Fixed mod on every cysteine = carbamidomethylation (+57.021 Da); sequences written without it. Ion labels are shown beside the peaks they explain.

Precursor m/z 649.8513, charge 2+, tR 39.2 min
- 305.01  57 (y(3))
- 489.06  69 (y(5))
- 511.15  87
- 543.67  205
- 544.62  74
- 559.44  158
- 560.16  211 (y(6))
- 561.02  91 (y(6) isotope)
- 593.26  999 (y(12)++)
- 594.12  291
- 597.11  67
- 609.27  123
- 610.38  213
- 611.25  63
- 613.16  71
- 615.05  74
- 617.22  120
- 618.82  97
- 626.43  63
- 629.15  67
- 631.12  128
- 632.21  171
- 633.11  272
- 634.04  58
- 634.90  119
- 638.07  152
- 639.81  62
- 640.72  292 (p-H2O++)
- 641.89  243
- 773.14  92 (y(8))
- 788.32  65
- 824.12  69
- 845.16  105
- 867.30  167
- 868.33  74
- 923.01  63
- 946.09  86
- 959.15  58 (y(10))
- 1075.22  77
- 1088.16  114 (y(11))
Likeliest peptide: LPEDANVAAISAK (99%)
Chemical formula: C56H95N15O20
Explained intensity: 35%
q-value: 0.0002
Precursor neutral mass: 1297.688 Da

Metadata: Protein digestion was performed with trypsin. Fragmentation = CID. Fragment m/z values are accurate only to about 0.5.